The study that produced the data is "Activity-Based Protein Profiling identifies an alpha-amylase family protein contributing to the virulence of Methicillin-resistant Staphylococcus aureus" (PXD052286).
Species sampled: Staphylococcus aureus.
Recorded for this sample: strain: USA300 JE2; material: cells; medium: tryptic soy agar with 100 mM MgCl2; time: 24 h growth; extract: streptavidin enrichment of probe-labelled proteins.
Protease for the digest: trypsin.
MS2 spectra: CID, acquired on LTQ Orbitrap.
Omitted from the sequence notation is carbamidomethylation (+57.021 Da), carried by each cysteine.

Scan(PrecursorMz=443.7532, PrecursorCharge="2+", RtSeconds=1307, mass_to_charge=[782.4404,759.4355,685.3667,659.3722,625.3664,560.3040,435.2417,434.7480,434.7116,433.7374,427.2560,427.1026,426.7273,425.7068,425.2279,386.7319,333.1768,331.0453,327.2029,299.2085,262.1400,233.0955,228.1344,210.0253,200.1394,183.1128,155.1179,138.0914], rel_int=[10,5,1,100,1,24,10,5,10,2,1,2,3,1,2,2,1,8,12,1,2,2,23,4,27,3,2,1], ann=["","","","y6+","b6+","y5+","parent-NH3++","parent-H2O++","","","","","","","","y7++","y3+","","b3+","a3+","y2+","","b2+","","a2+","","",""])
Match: NLVNIADK - firm
Formula: C38H67N11O13
Error: -0.2 ppm
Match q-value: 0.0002
Source protein: Phosphoglycerate kinase (pgk, P68820)
Residues: 212-219
Organism: Staphylococcus aureus
Measured neutral mass: 885.492 Da
Stretches of unproven order: N4-I5, D7-K8